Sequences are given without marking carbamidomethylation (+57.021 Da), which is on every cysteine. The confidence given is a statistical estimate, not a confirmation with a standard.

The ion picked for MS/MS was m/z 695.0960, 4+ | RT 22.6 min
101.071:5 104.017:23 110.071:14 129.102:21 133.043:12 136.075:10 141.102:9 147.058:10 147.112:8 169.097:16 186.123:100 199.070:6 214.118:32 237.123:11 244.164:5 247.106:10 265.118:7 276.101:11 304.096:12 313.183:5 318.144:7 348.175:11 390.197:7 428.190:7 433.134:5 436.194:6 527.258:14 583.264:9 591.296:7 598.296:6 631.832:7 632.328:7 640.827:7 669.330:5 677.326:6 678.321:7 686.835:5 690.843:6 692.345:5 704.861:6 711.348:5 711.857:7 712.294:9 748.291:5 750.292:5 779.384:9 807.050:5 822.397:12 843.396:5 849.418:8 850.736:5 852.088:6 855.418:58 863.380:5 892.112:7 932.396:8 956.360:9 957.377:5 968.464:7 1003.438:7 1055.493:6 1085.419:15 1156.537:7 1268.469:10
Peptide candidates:
1) NVVEVREEHSSKVQTSLCPAHQDK | 99%
Mods: only the fixed ones | Molecular formula: C115H189N37O41S | Monoisotopic mass: 2776.3562 Da | Error: -0.5 ppm | Matched intensity: 56% | From protein: Semenogelin-1 (SEMG1, P04279) | Taxon: Homo sapiens
Fragment annotation: immonium Q = 101.071 | immonium H = 110.071 | y1-H2O = 129.102 | immonium C(cam) = 133.043 | int(PA-CO) = 141.102 | y1 = 147.112 | int(PA) = 169.097 | a2 = 186.123 | b2 = 214.118 | b3 = 313.183 | y6²⁺ = 348.175 | y3 = 390.197 | y7²⁺ = 428.190 | y4 = 527.258 | y5 = 598.296 | y6-H2O = 677.326 | y6-NH3 = 678.321 | prec-NH3⁴⁺ = 690.843 | y12²⁺ = 692.345 | y20³⁺ = 779.384 | y21³⁺ = 822.397 | y22³⁺ = 855.418 | y8 = 968.464 | y9 = 1055.493 | y10 = 1156.537

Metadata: Source species: Homo sapiens. The sample: material: ejaculated spermatozoa. The technique used to fragment the peptides was HCD.